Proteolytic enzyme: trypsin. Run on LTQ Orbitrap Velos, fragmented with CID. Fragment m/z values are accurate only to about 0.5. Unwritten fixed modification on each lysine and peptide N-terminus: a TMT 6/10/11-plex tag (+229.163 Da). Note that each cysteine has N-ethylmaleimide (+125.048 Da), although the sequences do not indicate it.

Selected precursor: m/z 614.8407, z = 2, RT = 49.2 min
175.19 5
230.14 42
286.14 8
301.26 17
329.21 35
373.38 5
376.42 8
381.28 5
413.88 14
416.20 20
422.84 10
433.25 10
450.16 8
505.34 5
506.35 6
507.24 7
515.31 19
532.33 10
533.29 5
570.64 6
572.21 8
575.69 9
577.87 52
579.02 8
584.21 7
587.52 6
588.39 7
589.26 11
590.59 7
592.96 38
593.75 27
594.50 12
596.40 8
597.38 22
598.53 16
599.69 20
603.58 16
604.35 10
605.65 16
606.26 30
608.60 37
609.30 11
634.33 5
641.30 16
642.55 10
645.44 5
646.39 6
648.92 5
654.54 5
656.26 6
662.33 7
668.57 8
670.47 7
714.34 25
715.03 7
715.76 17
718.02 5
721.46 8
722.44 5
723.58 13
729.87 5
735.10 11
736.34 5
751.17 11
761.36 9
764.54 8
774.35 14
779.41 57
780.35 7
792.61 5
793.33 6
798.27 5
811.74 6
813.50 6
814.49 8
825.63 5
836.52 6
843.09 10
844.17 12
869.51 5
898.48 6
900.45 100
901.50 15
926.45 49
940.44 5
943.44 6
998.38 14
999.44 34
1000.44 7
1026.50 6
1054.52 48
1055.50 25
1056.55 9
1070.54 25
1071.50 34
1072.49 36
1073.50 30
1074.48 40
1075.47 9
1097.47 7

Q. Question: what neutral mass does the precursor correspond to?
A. 1227.667 Da. Working: subtract the proton mass 1.00728 from the m/z, then multiply by 2.

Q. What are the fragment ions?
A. 175.19 -> y1, 286.14 -> y2-NH3, 301.26 -> a1, 329.21 -> b1, 433.25 -> y3-NH3, 450.16 -> y3, 515.31 -> b2, 588.39 -> a3, 606.26 -> p-H2O^2, 714.34 -> y5, 761.36 -> b4-H2O, 779.41 -> b4, 780.35 -> b4 isotope, 898.48 -> a5, 900.45 -> y6, 901.50 -> y6 isotope, 926.45 -> b5, 1026.50 -> a6, 1054.52 -> b6, 1055.50 -> b6 isotope

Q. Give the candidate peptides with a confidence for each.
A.
#1 VWTYFQR (confidence 0.85)
#2 another sequence or form (confidence 0.15)

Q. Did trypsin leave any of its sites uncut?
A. No missed cleavages.